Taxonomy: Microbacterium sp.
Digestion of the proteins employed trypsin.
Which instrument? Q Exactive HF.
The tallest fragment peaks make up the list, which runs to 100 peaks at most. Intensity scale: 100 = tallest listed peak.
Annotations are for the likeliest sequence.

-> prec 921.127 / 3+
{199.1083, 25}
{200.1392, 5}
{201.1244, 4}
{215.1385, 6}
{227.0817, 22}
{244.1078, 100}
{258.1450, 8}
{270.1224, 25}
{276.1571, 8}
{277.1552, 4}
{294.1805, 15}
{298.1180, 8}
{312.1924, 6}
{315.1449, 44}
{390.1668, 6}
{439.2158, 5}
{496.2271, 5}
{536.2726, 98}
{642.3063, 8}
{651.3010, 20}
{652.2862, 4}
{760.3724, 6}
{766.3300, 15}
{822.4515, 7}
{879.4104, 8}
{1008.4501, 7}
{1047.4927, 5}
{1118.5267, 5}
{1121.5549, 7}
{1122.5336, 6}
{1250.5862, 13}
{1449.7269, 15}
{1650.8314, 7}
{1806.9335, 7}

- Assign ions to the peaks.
  276.1571 [y2 +EK], 439.2158 [y3 +Y], 536.2726 [y4 +P], 651.3010 [y5 +D], 766.3300 [y6 +D], 879.4104 [y7 +L], 1008.4501 [y8 +E], 1121.5549 [y9 +I], 1250.5862 [y10 +E], 1449.7269 [y12 +AK], 244.1078 [b2 +WG], 315.1449 [b3 +A], 258.1450 [y2-H2O], 199.1083 [int(PT)], 200.1392 [int(AK)], 201.1244 [int(SI)], 215.1385 [int(TI)], 294.1805 [int(PTI-H2O)], 312.1924 [int(PTI)], 390.1668 [int(PYE)]

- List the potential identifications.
  #1 WGAPTITNDGVSIAKEIELDDPYEK (prob. 99%)

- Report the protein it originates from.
  Chaperonin GroEL (groL1, A0A4Y3QIR6, Microbacterium testaceum), residues 43 to 67; number of other genes with the same peptide: 4.

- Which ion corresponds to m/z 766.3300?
  mz=766.3300; ion=y6; description=the last 6 residues (DDPYEK), charge 1+

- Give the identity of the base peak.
  The ion b2 gives the peak at m/z 244.1078; it corresponds to the first 2 residues (WG), charge 1+.

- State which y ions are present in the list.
  y2, y3, y4, y5, y6, y7, y8, y9, y10 and y12.